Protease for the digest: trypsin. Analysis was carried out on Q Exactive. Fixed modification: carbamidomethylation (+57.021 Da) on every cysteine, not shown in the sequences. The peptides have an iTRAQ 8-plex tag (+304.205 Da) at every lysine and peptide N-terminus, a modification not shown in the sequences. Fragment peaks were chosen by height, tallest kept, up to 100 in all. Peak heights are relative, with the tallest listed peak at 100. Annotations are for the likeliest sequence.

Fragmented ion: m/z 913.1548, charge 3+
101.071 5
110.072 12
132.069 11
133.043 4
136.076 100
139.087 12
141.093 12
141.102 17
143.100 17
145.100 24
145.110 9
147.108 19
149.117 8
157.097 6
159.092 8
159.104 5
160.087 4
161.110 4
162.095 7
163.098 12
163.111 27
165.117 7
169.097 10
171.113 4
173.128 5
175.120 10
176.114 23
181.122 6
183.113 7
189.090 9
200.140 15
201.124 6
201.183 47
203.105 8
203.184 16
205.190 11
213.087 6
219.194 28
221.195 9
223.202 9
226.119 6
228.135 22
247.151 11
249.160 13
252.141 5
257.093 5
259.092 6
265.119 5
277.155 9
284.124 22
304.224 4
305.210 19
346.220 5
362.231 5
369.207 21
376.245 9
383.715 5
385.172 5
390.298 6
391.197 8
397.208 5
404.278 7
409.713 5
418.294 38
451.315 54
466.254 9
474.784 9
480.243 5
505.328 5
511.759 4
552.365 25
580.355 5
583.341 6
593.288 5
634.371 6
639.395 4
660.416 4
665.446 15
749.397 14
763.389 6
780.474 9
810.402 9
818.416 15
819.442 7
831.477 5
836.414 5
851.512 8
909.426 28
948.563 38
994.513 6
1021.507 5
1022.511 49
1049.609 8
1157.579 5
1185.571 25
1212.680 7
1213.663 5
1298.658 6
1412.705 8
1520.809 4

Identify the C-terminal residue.
Lysine (K)

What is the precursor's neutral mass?
2736.443 Da. Working: subtract the proton mass 1.00728 from the m/z, then multiply by 3.

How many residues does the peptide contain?
18 residues long.

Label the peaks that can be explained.
C(cam) immonium 133.043, Y immonium 136.076, int. PAD 284.124, tag ion 305.210, int. TPAD 385.172, a_1 390.298, int. YLN 391.197, int. PADL 397.208, b_1 418.294, y_1 451.315, y_6++ 474.784, b_2 505.328, y_2 552.365, b_3 634.371, y_3 665.446, b_4 749.397, y_4 780.474, y_5 851.512, b_5 909.426, y_6 948.563, a_6 994.513, b_6 1022.511, y_7 1049.609, a_7 1157.579, b_7 1185.571, y_8 1212.680, b_8 1298.658, b_9 1412.705

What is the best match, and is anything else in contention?
* LSEDCLYLNIYTPADLTK, probability 99%

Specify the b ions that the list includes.
b1, b2, b3, b4, b5, b6, b7, b8 and b9.

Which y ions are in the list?
y1, y2, y3, y4, y5, y6, y7 and y8.

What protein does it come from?
Liver carboxylesterase 1 (CES1, P23141), residues 112 to 129 (other genes whose proteins hold it: 1).

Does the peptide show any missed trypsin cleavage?
Zero missed sites.